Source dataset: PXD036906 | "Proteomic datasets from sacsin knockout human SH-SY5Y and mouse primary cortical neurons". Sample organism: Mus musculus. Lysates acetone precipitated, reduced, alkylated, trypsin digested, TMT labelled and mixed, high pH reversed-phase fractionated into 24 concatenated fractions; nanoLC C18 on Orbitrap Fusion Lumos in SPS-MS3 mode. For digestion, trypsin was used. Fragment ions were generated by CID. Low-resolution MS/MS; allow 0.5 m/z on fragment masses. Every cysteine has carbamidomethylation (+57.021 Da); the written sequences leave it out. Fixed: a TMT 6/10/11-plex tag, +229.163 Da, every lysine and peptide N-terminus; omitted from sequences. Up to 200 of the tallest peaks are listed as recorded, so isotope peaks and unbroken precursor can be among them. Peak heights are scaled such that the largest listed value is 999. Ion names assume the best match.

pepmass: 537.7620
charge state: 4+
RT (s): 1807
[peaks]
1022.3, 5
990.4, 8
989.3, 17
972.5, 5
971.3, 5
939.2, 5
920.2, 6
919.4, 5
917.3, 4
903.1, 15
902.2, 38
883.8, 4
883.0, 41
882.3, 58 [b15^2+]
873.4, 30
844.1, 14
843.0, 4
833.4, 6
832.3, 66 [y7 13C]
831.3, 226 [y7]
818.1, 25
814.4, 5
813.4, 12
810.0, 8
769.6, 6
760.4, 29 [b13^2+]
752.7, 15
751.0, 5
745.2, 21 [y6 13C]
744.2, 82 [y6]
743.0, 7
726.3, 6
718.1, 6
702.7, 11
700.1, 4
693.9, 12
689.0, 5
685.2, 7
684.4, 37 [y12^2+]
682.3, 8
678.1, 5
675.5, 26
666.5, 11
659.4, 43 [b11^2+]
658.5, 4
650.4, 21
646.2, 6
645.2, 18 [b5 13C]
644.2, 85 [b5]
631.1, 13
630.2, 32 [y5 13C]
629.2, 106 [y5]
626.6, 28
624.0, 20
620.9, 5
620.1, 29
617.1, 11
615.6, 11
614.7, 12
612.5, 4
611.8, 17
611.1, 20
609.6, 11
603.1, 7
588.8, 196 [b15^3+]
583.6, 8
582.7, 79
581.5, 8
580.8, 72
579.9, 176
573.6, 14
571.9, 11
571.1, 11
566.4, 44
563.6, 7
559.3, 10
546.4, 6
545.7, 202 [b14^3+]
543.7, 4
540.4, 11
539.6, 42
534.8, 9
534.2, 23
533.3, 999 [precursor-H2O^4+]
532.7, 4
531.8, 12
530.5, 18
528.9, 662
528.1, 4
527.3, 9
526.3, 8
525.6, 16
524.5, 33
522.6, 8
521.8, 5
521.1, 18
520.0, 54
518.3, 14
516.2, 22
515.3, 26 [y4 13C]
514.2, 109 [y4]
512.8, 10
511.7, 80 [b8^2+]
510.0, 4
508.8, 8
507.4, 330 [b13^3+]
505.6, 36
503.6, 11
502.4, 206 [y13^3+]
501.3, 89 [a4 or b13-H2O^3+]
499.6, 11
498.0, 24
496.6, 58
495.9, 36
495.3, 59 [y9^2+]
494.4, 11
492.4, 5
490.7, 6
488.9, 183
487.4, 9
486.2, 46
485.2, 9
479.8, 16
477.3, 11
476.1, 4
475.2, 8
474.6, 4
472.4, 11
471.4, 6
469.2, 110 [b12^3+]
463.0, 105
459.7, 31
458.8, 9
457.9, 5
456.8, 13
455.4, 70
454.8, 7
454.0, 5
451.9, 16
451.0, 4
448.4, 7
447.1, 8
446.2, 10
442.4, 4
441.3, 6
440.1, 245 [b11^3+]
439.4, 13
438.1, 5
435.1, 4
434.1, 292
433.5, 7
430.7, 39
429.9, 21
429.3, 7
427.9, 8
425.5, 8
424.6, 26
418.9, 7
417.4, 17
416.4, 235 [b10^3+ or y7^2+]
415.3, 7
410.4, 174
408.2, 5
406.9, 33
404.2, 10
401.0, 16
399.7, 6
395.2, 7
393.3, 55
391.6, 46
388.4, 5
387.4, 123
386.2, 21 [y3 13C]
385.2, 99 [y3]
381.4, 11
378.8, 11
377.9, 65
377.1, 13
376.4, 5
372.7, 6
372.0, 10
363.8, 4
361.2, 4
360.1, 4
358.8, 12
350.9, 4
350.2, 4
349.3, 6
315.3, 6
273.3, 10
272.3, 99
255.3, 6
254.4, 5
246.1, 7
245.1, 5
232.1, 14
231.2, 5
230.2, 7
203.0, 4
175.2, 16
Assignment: QGGGDHQIHSASDDEIPR [firm]
Modified residues: only the fixed ones | Elemental formula: C85[13C]4H139N28[15N]O33 | Mass error: -0.3 ppm | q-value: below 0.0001 | Precursor neutral mass: 2147.019 Da